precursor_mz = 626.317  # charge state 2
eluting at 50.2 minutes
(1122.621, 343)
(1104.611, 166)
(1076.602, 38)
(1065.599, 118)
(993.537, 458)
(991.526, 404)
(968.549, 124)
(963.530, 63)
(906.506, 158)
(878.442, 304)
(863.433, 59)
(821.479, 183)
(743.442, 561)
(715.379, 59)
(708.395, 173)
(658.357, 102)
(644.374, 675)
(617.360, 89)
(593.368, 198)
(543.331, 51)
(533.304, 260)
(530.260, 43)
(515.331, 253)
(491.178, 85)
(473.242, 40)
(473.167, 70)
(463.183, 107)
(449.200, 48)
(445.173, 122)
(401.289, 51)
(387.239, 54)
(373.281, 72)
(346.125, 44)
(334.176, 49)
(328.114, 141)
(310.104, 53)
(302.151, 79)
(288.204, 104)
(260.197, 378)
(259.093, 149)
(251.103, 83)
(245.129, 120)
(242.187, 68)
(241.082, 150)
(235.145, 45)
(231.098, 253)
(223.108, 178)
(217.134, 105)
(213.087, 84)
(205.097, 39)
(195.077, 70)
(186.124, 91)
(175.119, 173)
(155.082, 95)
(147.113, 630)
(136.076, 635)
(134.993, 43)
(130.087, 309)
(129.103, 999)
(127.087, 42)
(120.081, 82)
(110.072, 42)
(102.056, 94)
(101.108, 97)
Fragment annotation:
- 175.119: y1
- 288.204: y2
- 401.289: y3
- 515.331: y4
- 644.374: y5
- 743.442: y6
- 906.506: y7
- 993.537: y8
- 259.093: b2
- 346.125: b3
- 241.082: b2-H2O
- 328.114: b3-H2O
- 491.178: b4-H2O
- 102.056: a1
- 231.098: a2
- 136.076: imm. Y
Rank 1: EESYVENILR
Posterior probability: 99%
Mods: none | Formula: C54H86N14O20 | Explained intensity: 36% | Observed mass: 1250.619 Da
Likely co-fragmented peptide: KGPFIDGYLLK (2+, m/z 625.86): y1 147.113, b2 186.124, y2 260.197, y3 373.281, b5 543.331, y5 593.368, b6 658.357, y6 708.395, b7 715.379, y7 821.479, b8 878.442, y8 968.549, b9 991.526, y9 1065.599, b10 1104.611, y10 1122.621

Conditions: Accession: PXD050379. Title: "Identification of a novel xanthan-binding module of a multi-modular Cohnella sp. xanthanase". This one is from Cohnella sp. Conditions of this sample: strain: 56 VKM B-36720; genome: JAZDQE000000000; material: culture supernatant (secretome); extract: in-gel tryptic digest. Proteins were proteolysed with trypsin. The peptide ions were fragmented by HCD; the mass spectrometer was Q Exactive HF.